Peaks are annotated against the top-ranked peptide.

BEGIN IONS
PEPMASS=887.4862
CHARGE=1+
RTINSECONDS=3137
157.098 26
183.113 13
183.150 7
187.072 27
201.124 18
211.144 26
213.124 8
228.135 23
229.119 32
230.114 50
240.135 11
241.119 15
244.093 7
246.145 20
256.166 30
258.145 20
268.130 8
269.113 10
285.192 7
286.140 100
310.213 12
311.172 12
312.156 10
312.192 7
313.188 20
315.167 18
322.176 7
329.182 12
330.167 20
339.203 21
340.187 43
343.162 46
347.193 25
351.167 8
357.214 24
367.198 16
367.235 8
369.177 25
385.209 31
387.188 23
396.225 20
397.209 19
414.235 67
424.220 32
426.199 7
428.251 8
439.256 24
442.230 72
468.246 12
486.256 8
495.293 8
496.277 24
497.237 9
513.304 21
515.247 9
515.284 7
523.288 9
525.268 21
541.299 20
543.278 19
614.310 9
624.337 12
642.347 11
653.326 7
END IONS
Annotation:
ion	m/z
y2+ +QV	246.145
y3+ +T	347.193
b2+ +GV	157.098
b3+ +V	256.166
b4+ +G	313.188
b5+ +E	442.230
b6+ +V	541.299
b7+ +T	642.347
y2-H2O+	228.135
y3-H2O+	329.182
y4-H2O+	428.251
y6-H2O+	614.310
b5-H2O+	424.220
b6-H2O+	523.288
b7-H2O+	624.337
a4+	285.192
a5+	414.235
a6+	513.304
int(VGE-H2O)	268.130
int(VGE)	286.140
int(EVT-H2O)	312.156
int(EVT)	330.167
int(VVGE)	385.209
int(GEVT)	387.188
Top candidate: GVVGEVTQV
Estimated confidence: very high, 99%
Could also be: n/a
Elemental formula: C38H66N10O14
Precursor mass error: +3.3 ppm
Explained intensity: 47%
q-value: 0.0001
Neutral mass: 886.479 Da

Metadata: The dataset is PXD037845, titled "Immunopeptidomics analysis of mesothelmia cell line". Sample organism: Homo sapiens. The peptides were not produced by a protease digestion step. Mass spectrometer used: Orbitrap Fusion.